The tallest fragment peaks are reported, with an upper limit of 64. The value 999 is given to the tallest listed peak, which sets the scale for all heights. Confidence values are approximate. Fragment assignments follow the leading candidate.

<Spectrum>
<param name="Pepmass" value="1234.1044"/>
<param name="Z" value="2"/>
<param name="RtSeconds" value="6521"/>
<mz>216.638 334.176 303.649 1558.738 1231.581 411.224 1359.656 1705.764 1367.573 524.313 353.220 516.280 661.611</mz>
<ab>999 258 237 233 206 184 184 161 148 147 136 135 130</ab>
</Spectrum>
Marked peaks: 334.176 [b3], 1558.738 [y13], 1231.581 [y10], 411.224 [y3], 1359.656 [y11], 524.313 [y4]
First choice: LGYVSLEFAQQSNDDYLLTYK
Confidence: strong, 90%
Precursor error: -0.5 ppm
Matched intensity: 38%
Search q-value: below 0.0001
Neutral mass: 2466.194 Da
Stretches of unproven order: L1-Y3, V4-F8, A9-Q10, S12-L17, T19-K21

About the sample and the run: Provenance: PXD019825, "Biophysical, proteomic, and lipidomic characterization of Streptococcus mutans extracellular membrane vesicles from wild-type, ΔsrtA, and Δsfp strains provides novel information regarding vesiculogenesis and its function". Sample species: Streptococcus mutans serotype C. The sample: material: cytoplasmic membrane; medium: Terleckyj defined medium; genotype: sfp deletion. Protein digestion was performed with trypsin. MS instrument: Q Exactive HF.